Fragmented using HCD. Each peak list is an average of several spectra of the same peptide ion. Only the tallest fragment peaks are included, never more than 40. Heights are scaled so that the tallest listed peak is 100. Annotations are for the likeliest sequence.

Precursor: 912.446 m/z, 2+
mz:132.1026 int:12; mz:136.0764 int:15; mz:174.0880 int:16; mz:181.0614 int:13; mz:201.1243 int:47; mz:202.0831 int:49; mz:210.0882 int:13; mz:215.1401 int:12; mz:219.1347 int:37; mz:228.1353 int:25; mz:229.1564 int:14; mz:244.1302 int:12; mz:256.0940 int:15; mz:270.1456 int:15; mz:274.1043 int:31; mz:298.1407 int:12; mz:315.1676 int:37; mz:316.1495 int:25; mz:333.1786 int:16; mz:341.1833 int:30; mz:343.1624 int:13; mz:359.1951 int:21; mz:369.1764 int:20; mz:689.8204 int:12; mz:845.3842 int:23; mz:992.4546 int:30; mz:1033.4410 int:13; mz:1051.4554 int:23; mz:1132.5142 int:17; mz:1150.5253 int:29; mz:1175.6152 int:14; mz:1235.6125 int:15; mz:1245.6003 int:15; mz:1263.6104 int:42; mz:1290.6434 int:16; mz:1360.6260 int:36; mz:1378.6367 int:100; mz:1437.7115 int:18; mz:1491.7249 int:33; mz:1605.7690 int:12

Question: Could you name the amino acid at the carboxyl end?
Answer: Leucine or isoleucine (L/I)

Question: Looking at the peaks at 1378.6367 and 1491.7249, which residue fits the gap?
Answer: Taking the difference yields 113.0882, in agreement with leucine or isoleucine (L/I), residue mass 113.0841.

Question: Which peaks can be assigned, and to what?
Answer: b12 = 1378.6367, internal NS = 202.0831, y2-H2O = 201.1243, b11 = 1263.6104, y3-H2O = 315.1676, y2 = 219.1347, b12-H2O = 1360.6260, b13 = 1491.7249, b3 = 274.1043, b10 = 1150.5253, y3-NH3 = 316.1495, internal LN = 228.1353, b9 = 1051.4554, b4-H2O = 369.1764, y12 = 1437.7115, b10-H2O = 1132.5142, y11 = 1290.6434, y3 = 333.1786, internal NS-CO = 174.0880, b3-H2O = 256.0940, a11 = 1235.6125, b11-H2O = 1245.6003, y10 = 1175.6152, internal DLN = 343.1624, b9-H2O = 1033.4410, y1 = 132.1026, b12++ = 689.8204, b14 = 1605.7690

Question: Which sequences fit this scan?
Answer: ESGLFDMRDVLDLNSL (confidence 99%)